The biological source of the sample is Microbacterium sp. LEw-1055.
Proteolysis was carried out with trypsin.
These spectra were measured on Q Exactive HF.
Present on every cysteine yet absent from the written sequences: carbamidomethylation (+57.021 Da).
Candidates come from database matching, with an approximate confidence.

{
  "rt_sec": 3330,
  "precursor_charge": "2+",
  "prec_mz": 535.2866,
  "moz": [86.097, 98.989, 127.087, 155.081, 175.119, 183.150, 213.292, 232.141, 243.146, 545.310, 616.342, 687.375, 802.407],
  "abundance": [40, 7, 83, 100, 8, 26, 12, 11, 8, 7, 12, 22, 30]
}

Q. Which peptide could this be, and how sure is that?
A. GPIDAALAEGR - confident

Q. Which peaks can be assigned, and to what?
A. y1 = 175.119, y2 = 232.141, y5 = 545.310, y6 = 616.342, y7 = 687.375, y8 = 802.407, b2 = 155.081, a2 = 127.087, L/I immonium = 86.097

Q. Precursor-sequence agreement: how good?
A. The calculated m/z equals 535.2855; accordingly, the error equals +2.1 ppm.

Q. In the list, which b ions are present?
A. b2.